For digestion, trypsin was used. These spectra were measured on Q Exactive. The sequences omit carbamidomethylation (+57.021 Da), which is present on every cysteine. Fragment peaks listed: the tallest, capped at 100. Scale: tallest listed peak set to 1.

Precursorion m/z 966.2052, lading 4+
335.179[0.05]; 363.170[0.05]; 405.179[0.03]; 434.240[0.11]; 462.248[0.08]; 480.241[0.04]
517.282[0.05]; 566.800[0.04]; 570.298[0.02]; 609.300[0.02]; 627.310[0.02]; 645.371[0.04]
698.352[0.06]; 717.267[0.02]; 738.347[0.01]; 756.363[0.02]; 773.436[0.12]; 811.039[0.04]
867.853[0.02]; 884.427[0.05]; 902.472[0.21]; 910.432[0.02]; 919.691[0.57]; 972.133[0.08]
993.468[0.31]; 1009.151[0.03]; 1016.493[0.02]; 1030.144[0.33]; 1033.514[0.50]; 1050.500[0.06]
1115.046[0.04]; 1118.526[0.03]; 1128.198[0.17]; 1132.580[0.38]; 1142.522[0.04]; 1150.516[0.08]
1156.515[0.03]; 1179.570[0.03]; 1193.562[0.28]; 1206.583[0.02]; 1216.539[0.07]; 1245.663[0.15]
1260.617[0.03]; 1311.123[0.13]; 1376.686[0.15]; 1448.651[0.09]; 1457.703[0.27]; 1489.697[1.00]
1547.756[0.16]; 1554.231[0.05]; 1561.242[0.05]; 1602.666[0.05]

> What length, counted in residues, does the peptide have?
32 residues long.

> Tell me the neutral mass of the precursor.
Using (m/z − 1.00728) × 4, the mass is 3860.792 Da.

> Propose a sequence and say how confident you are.
EGPPVFEQPEMTYEKLM(ox)EYGNMLVMEQENVKR - 0.90; else EGPPVFEQPEMTYEKLMEYGNM(ox)LVMEQENVKR - 0.05
Same sequence; the site is what is uncertain.

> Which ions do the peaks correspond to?
* 363.170 = b4-H2O+
* 405.179 = int(FEQ)
* 480.241 = b5+
* 566.800 = y9++
* 609.300 = b6-H2O+
* 627.310 = b6+
* 645.371 = y5+
* 698.352 = int(PPVFEQ)
* 738.347 = b7-H2O+
* 756.363 = b7+
* 773.436 = y6+
* 884.427 = b8+
* 902.472 = y7+
* 919.691 = y30++++
* 993.468 = y24+++
* 1016.493 = y8-NH3+
* 1033.514 = y8+
* 1050.500 = y17++
* 1128.198 = y27+++
* 1132.580 = y9+
* 1193.562 = y29+++
* 1245.663 = y10+
* 1260.617 = y20++
* 1311.123 = y21++
* 1376.686 = y11+
* 1457.703 = y24-CH4SO++
* 1489.697 = y24++
* 1547.756 = y13+